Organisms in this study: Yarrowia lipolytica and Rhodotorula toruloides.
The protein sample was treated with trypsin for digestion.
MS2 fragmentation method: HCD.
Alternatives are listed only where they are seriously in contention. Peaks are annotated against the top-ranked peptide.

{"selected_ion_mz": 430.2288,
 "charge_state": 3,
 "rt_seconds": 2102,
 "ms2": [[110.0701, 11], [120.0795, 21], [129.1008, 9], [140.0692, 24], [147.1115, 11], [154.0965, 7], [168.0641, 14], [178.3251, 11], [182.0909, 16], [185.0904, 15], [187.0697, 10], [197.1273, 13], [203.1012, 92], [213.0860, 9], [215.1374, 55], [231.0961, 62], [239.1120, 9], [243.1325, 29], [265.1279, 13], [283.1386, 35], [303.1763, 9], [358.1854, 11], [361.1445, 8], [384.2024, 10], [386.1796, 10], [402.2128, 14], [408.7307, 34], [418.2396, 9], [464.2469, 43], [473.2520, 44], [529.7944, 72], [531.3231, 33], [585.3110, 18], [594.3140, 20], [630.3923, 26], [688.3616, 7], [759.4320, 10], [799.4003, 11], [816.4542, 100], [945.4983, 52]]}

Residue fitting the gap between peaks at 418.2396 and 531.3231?
Difference 113.0835, in line with leucine or isoleucine (L/I) (residue mass 113.0841).

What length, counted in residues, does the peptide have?
Number of residues: 11.

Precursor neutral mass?
1287.665 Da; that is (m/z − 1.00728) times 3.

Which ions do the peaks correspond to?
* 147.1115 = y1
* 418.2396 = y3
* 531.3231 = y4
* 630.3923 = y5
* 759.4320 = y6
* 816.4542 = y7
* 408.7307 = y7^2
* 945.4983 = y8
* 473.2520 = y8^2
* 529.7944 = y9^2
* 594.3140 = y10^2
* 231.0961 = b2
* 129.1008 = y1-18
* 464.2469 = y8-18^2
* 585.3110 = y10-18^2
* 213.0860 = b2-18
* 203.1012 = a2
* 187.0697 = EG internal
* 215.1374 = EI-28 internal
* 243.1325 = EI internal

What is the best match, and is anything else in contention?
TEIEGEVLRDK
Reliability: secure, 99%

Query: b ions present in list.
b2.

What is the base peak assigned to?
The ion observed at m/z 816.4542 is y7. It represents the last 7 residues (GEVLRDK), charge 1+.

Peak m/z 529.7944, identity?
The annotation at m/z 529.7944 is y9^2, which stands for the last 9 residues (IEGEVLRDK), charge 2+.